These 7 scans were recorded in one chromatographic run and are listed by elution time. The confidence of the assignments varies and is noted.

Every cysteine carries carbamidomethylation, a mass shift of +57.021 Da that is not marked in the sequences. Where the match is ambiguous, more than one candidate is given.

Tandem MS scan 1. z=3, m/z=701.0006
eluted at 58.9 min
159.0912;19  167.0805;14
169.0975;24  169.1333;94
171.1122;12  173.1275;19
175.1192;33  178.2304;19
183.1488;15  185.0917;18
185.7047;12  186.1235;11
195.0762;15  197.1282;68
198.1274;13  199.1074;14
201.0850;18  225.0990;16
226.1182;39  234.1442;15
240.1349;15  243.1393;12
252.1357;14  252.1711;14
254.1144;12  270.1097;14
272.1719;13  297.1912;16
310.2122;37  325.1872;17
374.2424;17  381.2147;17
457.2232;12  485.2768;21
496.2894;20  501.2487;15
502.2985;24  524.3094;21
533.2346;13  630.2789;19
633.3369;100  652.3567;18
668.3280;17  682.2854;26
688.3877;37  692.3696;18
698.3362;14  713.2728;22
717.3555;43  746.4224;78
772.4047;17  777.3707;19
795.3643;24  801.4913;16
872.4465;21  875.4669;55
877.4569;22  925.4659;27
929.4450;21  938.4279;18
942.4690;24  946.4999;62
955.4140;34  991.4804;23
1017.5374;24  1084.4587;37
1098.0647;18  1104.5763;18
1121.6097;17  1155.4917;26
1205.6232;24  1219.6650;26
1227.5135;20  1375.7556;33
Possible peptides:
#1 KNPGVGN[+0.9840]GDDEAAELMQQVK [98%]
Formula: C86H141N25O34S | Theoretical neutral mass: 2099.9793 Da | Order not fixed by the main ion series: K1-V5, G6-N7, G8-D10, Q18-K20
Assignments: 374.24 y3 | 502.30 y4 | 633.34 y5 | 746.42 y6 | 875.47 y7 | 946.50 y8 | 1017.54 y9 | 496.29 b5 | 668.33 b7 | 955.41 b10 | 1084.46 b11 | 1155.49 b12 | 485.28 y4-NH3 | 243.14 y4-NH3++ | 226.12 b2-NH3 | 240.13 b5-NH3++ | 501.25 int. LMQQ

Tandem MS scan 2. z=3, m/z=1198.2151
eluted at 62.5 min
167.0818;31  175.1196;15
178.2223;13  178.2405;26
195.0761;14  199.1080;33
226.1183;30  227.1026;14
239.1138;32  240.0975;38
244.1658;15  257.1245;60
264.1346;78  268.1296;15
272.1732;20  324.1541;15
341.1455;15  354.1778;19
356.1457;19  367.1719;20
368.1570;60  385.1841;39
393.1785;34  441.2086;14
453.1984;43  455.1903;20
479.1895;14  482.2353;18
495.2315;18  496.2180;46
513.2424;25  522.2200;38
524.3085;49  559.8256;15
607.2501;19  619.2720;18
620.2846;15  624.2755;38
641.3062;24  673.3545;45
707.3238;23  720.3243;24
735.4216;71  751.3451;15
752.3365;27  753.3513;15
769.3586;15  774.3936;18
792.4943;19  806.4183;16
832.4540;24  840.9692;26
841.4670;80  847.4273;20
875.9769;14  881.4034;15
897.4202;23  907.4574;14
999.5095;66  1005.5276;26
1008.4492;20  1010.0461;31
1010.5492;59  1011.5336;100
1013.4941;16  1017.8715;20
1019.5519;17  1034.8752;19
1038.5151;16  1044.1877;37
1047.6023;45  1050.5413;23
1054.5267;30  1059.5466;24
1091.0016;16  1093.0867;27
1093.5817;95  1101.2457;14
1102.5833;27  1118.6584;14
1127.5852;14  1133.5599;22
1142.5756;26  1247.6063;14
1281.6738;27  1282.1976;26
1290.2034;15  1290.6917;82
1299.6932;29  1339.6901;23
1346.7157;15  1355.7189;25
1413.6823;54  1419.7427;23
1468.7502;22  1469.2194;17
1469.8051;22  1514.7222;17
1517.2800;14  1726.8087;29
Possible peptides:
#1 TPS[+79.9663]PPEEPSPLPS[+79.9663]PTAS[+79.9663]PNHTLAPASPAPVRPR [50%]
#2 TPS[+79.9663]PPEEPSPLPS[+79.9663]PT[+79.9663]ASPNHTLAPASPAPVRPR [15%]
#3 TPS[+79.9663]PPEEPS[+79.9663]PLPSPTAS[+79.9663]PNHTLAPASPAPVRPR [10%]
#4 something unlisted [25%]
The peaks do not settle the modification site.
Assignments, taking the likeliest candidate: 175.12 y1 | 272.17 y2 | 792.49 y7 | 1047.60 y10 | 524.31 y10++ | 1118.66 y11 | 559.83 y11++ | 735.42 y14++ | 840.97 y16++ | 1247.61 y23++ | 199.11 b2 | 832.45 y16-NH3++ | 1010.05 y20-H3PO4++ | 268.13 b3-H3PO4 | 720.32 b7-H3PO4 | 1010.55 y20-H3PO4++ isotope

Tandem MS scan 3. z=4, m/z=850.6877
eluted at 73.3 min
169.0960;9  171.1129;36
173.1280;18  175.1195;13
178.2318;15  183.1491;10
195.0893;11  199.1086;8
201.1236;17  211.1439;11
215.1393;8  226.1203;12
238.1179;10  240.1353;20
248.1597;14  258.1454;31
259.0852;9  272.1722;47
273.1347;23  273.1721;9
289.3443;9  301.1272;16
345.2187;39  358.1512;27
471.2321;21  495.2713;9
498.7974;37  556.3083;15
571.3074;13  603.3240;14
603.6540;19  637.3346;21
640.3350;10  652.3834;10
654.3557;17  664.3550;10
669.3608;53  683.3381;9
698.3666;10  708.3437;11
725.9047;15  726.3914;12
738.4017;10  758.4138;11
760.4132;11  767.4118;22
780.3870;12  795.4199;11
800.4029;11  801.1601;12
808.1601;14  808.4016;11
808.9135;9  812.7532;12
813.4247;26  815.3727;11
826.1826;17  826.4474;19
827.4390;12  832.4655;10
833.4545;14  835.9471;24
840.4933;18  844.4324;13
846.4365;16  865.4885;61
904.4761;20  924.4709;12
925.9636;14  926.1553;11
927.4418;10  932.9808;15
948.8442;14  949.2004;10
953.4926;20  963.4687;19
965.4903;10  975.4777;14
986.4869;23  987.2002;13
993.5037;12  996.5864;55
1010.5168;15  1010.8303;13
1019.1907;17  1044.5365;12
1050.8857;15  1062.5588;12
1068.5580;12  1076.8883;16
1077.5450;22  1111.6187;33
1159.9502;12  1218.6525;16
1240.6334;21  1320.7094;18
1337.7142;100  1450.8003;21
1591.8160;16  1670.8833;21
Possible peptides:
#1 VASLS[+79.9663]PARTPPASLYHGYLPEN[+0.9840]GVLRPEPTK at M+1 [90%]
Formula: C150H237N40O48P | Theoretical neutral mass: 3397.7072 Da | Order not fixed by the main ion series: V1-A2, L4-R8, P10-Y15, G17-Y18, G23-V24, L25-R26, P27-E28, T30-K31
Assignments: 248.16 y2 | 345.22 y3 | 571.31 y5 | 840.49 y7 | 996.59 y9 | 498.80 y9++ | 1111.62 y10 | 556.31 y10++ | 1240.63 y11 | 1337.71 y12 | 669.36 y12++ | 1450.80 y13 | 725.90 y13++ | 1670.88 y15 | 835.95 y15++ | 904.48 y16++ | 603.32 y16+++ | 1218.65 y22++ | 812.75 y22+++ | 846.44 y23+++ | 1076.89 y29+++ | 171.11 b2 | 258.15 b3 | 963.47 b9 | 1591.82 b15 | 1320.71 y12-NH3 | 827.44 y15-NH3++ | 1077.55 y19-NH3++ | 240.14 b3-H2O | 865.49 b9-H3PO4 | 925.96 b18-H3PO4++ | 169.10 int. PA | 173.13 int. SL-CO | 183.15 int. LP-CO | 195.09 int. HG | 199.11 int. TP | 201.12 int. SL | 211.14 int. LP | 358.15 int. YHG | 603.65 y16+++ isotope

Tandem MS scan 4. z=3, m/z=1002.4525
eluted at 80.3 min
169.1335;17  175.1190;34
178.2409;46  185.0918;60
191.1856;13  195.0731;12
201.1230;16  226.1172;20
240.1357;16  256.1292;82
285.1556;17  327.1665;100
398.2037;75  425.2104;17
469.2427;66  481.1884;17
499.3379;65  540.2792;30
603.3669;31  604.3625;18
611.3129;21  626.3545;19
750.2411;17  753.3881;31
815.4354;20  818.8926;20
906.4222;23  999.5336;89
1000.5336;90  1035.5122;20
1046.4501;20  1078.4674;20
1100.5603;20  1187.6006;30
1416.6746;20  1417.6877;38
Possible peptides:
#1 DMPHPLAGSS[+79.9663]SEEAVGGDSTPSPDLLMAR at M+1 [40%]
#2 DMPHPLAGSSS[+79.9663]EEAVGGDSTPSPDLLMAR at M+1 [35%]
#3 DMPHPLAGS[+79.9663]SSEEAVGGDSTPSPDLLMAR at M+1 [15%]
The peaks do not settle the modification site.
Assignments, taking the likeliest candidate: 175.12 y1 | 603.37 y5 | 815.44 y7 | 999.53 y9 | 1100.56 y10 | 1187.60 y11 | 1416.67 y14 | 481.19 b4 | 906.42 b9 | 1046.45 b22-H3PO4++ | 285.16 int. AVGG | 1000.53 y9 isotope | 1417.69 y14 isotope

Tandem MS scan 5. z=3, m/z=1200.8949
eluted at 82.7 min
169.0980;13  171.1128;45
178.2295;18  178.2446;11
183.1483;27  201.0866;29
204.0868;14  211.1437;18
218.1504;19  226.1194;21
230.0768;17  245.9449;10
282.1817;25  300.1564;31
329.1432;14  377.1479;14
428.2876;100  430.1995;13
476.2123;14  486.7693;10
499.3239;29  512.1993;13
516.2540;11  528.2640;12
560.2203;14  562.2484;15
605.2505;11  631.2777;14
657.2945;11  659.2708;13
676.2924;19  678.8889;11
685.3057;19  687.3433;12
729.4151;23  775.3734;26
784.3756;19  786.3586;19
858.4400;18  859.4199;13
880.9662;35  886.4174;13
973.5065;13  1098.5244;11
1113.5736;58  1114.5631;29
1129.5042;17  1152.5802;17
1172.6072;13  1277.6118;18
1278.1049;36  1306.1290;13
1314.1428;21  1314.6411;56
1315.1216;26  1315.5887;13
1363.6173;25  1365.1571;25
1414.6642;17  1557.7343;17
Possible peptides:
#1 VAEFN[+0.9840]NVTPLSEEEVT[+79.9663]SVKDMSPSAETEAPLAK [40%]
#2 VAEFNN[+0.9840]VTPLSEEEVT[+79.9663]SVKDMSPSAETEAPLAK [25%]
#3 VAEFNNVTPLSEEEVTSVKDMS[+79.9663]PSAETEAPLAK at M+1 [15%]
#4 something unlisted [20%]
Assignments, taking the likeliest candidate: 218.15 y2 | 428.29 y4 | 499.32 y5 | 729.42 y7 | 1113.57 y11 | 171.11 b2 | 300.16 b3 | 562.25 b5 | 676.29 b6 | 775.37 b7 | 1314.64 y13-NH3 | 1557.73 y15-NH3 | 1314.14 y25-H3PO4++ | 659.27 b6-NH3 | 169.10 int. AP | 183.15 int. PL-CO | 201.09 int. AE | 211.14 int. PL | 230.08 int. N[+0.9840]N | 282.18 int. APL | 329.14 int. N[+0.9840]NV | 377.15 int. FN[+0.9840]N | 476.21 int. FN[+0.9840]NV | 685.31 int. PLSEEE

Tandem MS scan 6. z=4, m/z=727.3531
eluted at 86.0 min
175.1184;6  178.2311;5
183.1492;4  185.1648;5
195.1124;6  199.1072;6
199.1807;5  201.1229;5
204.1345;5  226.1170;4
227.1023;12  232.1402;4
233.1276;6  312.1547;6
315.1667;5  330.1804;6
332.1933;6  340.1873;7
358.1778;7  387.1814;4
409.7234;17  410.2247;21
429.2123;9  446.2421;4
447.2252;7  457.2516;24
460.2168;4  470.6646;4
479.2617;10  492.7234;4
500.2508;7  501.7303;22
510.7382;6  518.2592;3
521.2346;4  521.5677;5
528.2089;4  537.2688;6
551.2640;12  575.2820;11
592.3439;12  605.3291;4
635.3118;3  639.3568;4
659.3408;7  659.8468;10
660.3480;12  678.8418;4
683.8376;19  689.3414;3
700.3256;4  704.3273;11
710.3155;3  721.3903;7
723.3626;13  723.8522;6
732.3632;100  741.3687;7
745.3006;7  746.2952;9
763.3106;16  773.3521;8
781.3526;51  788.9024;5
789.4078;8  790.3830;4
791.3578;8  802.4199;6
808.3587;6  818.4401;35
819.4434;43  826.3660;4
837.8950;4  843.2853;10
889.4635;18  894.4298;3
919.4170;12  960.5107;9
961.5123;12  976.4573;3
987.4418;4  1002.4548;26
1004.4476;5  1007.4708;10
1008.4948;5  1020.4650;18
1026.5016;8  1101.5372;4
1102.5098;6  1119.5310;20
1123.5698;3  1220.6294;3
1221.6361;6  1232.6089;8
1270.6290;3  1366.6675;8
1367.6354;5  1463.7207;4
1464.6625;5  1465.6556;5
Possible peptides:
#1 PPPPGEESQTVILPPGWHSYLS[+79.9663]PQGR [98%]
Formula: C129H193N34O41P | Theoretical neutral mass: 2905.3800 Da | Order not fixed by the main ion series: P3-G5, P15-H18, S19-S22, P23-Q24
Assignments: 175.12 y1 | 232.14 y2 | 457.25 y4 | 987.44 y8 | 1464.66 y12 | 781.35 y13++ | 521.23 y13+++ | 837.90 y14++ | 894.43 y15++ | 195.11 b2 | 446.24 b5 | 575.28 b6 | 704.33 b7 | 791.36 b8 | 919.42 b9 | 1020.47 b10 | 1119.53 b11 | 1232.61 b12 | 639.36 y6-H3PO4 | 802.42 y7-H3PO4 | 889.46 y8-H3PO4 | 1026.50 y9-H3PO4 | 635.31 y11-H3PO4++ | 683.84 y12-H3PO4++ | 1463.72 y13-H3PO4 | 732.36 y13-H3PO4++ | 788.90 y14-H3PO4++ | 773.35 b8-H2O | 1002.45 b10-H2O | 1101.54 b11-H2O | 1102.51 b11-NH3 | 201.12 int. TV | 226.12 int. PQ | 521.57 y13+++ isotope | 789.41 y14-H3PO4++ isotope | 1465.66 y12 isotope

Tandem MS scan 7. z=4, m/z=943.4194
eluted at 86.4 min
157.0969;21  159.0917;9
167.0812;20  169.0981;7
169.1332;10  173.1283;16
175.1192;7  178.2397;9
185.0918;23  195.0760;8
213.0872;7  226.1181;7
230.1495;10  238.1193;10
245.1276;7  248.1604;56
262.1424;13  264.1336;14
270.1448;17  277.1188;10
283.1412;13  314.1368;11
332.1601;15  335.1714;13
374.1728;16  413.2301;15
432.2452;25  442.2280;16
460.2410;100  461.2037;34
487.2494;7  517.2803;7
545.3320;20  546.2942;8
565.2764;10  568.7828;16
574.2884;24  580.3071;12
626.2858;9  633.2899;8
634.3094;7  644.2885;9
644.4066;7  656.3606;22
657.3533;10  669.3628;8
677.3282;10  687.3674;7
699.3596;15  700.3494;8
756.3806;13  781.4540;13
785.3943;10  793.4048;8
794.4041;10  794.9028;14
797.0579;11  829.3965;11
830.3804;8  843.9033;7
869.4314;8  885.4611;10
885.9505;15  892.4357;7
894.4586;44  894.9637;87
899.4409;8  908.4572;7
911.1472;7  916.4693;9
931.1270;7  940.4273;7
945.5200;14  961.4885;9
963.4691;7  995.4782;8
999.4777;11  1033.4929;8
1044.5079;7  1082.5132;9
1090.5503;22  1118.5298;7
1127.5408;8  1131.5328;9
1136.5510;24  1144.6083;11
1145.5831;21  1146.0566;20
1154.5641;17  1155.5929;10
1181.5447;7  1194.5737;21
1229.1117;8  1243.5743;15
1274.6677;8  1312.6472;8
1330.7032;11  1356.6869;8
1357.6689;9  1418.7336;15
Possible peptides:
#1 SPFEIIS[+79.9663]PPAS[+79.9663]PPEMTGQRVPSAPGQES[+79.9663]PVPDTK [60%]
#2 SPFEIIS[+79.9663]PPASPPEMT[+79.9663]GQRVPSAPGQES[+79.9663]PVPDTK [10%]
#3 SPFEIISPPAS[+79.9663]PPEMT[+79.9663]GQRVPSAPGQES[+79.9663]PVPDTK [10%]
#4 something unlisted [20%]
The peaks do not settle the modification site.
Assignments, taking the likeliest candidate: 248.16 y2 | 460.24 y4 | 656.36 y6 | 185.09 b2 | 332.16 b3 | 461.20 b4 | 574.29 b5 | 687.37 b6 | 230.15 y2-H2O | 442.23 y4-H2O | 1136.55 y11-H3PO4 | 568.78 y11-H3PO4++ | 644.29 y12-H2O++ | 916.47 y18-H3PO4++ | 167.08 b2-H2O | 669.36 b6-H2O | 157.10 a2 | 546.29 a5 | 226.12 int. APG | 283.14 int. PGQ | 314.14 int. PDT | 374.17 int. PFE

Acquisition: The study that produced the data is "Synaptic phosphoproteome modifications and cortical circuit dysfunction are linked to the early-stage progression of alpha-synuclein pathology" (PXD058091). Organism(s): Mus musculus. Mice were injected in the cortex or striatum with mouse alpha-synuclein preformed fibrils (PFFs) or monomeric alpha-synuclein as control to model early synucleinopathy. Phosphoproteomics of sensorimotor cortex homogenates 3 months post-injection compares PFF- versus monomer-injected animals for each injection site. Recorded for this sample: strain: C57; material: sensorimotor cortex homogenate; treatment: alpha-synuclein preformed fibrils; time: 3 months post-injection; extract: phosphopeptide enrichment (PolyMAC). Cleaved with trypsin. Spectra were acquired by HCD fragmentation; the instrument was Orbitrap Fusion Lumos.